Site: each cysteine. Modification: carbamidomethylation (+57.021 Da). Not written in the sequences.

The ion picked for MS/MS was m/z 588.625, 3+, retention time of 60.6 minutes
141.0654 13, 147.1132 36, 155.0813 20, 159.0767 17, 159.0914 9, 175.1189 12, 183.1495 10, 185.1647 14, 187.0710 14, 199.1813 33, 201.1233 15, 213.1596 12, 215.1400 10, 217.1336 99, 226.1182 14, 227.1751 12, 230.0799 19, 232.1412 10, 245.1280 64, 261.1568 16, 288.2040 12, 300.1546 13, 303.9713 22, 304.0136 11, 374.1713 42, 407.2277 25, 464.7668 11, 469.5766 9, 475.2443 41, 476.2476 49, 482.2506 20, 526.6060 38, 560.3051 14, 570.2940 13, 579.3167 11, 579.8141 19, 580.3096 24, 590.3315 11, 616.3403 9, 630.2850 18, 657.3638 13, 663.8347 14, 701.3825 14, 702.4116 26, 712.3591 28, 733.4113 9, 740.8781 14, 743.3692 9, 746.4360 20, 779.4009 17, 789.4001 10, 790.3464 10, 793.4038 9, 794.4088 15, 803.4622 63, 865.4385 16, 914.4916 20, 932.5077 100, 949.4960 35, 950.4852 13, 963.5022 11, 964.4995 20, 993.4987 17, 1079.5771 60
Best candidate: GEPGPPDAN(deam)GTLHLPYK
Estimated confidence: moderate, 80%
Lower-ranked matches: something unlisted (very weak, 20%)
Observed mass: 1762.853 Da
Fragment annotation: 147.1132 is y1 +K; 407.2277 is y3 +PY; 657.3638 is y5 +HL; 464.7668 is y8 2+ +GTL; 663.8347 is y12 2+; 712.3591 is y13 2+ +P; 740.8781 is y14 2+ +G; 789.4001 is y15 2+ +P; 526.6060 is y15 3+; 187.0710 is b2 +GE; 159.0767 is a2

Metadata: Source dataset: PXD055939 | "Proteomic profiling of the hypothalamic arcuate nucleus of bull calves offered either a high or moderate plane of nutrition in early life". The specimen is from Bos taurus. The study asks how a high versus moderate plane of nutrition from 2 to 12 weeks of age affects the proteome of the hypothalamic arcuate nucleus in dairy bull calves, in the context of earlier reproductive development. Arcuate nucleus tissue was collected at 12 weeks of age from calves in both diet groups and analysed by label-free proteomics, alongside miRNA and mRNA sequencing. The proteins had been digested by trypsin. Fragmentation by HCD; spectra measured on Q Exactive HF.